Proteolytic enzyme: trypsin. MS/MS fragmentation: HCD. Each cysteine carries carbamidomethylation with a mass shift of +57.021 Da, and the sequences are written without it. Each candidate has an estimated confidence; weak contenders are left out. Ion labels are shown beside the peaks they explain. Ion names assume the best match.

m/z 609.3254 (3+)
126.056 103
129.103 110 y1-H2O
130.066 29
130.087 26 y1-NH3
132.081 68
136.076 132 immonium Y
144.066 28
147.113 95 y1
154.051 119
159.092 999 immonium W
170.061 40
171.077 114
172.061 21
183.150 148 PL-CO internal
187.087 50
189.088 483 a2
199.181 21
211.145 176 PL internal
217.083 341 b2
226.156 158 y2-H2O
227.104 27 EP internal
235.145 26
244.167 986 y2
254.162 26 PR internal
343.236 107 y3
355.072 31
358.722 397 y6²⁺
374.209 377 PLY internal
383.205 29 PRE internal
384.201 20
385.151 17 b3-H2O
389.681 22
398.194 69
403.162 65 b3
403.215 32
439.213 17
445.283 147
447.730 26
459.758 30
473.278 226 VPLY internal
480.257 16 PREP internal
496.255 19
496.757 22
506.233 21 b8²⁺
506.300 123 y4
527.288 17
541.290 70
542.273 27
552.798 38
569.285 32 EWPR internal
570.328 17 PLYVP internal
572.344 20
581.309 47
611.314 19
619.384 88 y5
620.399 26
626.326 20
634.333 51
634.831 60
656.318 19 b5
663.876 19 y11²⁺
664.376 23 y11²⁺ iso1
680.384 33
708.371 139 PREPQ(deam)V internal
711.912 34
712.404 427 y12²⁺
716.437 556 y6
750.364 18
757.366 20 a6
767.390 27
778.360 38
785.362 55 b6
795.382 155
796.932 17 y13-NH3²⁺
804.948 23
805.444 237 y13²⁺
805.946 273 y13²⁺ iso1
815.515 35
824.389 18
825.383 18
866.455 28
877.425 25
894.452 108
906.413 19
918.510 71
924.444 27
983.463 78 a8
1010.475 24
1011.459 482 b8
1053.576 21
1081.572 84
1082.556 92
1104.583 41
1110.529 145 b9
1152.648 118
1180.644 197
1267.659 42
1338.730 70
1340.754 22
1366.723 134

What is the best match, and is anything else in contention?
1) SEWPREPQ(deam)VPLYVPK (confidence 0.99)

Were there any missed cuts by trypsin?
No cut occurred after R5, so the count is 1.

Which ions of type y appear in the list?
y1, y2, y3, y4, y5, y6, y11, y12 and y13.

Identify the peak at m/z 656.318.
Peak at m/z 656.318, assigned b5: the first 5 residues (SEWPR), charge 1+.

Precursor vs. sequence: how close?
Computed m/z 609.3210, giving +7.3 ppm error.